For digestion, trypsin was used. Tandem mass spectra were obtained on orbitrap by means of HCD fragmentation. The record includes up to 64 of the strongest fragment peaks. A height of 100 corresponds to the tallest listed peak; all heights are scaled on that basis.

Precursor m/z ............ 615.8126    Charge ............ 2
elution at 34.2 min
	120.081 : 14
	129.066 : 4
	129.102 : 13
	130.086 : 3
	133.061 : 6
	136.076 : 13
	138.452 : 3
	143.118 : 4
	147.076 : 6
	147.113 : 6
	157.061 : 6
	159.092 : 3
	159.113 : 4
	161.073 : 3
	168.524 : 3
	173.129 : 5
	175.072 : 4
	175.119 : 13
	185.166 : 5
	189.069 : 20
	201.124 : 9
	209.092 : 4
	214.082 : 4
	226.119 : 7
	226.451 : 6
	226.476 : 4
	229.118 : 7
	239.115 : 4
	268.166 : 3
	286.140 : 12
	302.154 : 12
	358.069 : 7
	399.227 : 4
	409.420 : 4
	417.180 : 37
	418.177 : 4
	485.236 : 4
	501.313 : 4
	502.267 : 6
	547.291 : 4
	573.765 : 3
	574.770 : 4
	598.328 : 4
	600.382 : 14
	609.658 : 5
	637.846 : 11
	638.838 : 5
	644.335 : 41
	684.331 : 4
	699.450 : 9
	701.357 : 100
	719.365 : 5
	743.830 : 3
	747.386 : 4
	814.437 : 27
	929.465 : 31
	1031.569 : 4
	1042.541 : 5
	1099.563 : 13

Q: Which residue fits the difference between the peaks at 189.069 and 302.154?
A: The residue mass of leucine or isoleucine (L/I) is 113.084, which matches the gap of 113.085.

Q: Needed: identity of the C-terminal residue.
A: Arginine, symbol R.

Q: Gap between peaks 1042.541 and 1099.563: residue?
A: Measured gap 57.022 versus residue mass 57.021: a match to glycine (G).

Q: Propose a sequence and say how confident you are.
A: MGLDIGPGSVER (confidence 0.99)

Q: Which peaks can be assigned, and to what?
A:
175.119  y1 +R
547.291  y5
644.335  y6 +P
701.357  y7 +G
814.437  y8 +I
929.465  y9 +D
1042.541  y10 +L
1099.563  y11 +G
189.069  b2 +MG
302.154  b3 +L
417.180  b4 +D
684.331  b7 +IGP
161.073  a2
201.124  internal LD-CO
229.118  internal LD
268.166  internal IGP
286.140  internal GLD